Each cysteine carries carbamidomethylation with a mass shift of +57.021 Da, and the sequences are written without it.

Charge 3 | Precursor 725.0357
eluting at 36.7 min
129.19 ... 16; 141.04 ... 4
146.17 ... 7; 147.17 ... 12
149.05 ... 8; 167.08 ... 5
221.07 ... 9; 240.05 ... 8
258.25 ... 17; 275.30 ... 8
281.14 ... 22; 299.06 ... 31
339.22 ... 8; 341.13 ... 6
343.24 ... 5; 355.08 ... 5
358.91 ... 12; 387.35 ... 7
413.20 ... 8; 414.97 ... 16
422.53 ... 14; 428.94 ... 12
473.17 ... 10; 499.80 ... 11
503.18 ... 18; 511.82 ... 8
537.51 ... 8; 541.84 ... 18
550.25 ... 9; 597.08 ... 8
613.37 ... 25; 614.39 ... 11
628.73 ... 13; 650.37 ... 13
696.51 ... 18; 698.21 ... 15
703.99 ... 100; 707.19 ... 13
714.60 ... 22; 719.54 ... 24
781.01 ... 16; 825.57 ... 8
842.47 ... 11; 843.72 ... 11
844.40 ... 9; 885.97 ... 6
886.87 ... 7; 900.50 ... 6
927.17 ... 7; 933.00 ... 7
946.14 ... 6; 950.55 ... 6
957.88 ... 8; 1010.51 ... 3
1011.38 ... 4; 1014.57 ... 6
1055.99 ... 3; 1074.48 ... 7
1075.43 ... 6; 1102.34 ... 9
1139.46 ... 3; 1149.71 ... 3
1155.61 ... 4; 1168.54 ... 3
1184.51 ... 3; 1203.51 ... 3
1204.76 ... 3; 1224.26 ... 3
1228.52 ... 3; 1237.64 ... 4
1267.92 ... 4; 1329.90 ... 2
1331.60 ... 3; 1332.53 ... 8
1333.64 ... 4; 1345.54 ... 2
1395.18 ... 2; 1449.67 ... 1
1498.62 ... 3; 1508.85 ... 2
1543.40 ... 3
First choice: [+42.0106]-IRDQM[+15.9949]AATEQEKTPLQQK [fair]
Neutral mass: 2172.085 Da
Annotated peaks: 129.19: y1-18 | 147.17: y1 | 258.25: y2-17 | 275.30: y2 | 387.35: b6^2+ | 473.17: b8^2+ | 550.25: y9^2+ | 613.37: y5 | 614.39: y5 isotope | 696.51: y6-18 | 714.60: y6 | 781.01: b13^2+ | 825.57: y7-17 | 842.47: y7 | 844.40: b7 | 885.97: b15^2+ | 1074.48: b9 | 1184.51: b10-18 | 1228.52: y10 | 1329.90: y11 | 1331.60: b11

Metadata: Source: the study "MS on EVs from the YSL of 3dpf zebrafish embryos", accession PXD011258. The sample material stems from Danio rerio. Cleavage enzyme: trypsin. The peptide ions were fragmented by HCD; the mass spectrometer was LTQ Orbitrap. Low-resolution MS/MS; allow 0.5 m/z on fragment masses.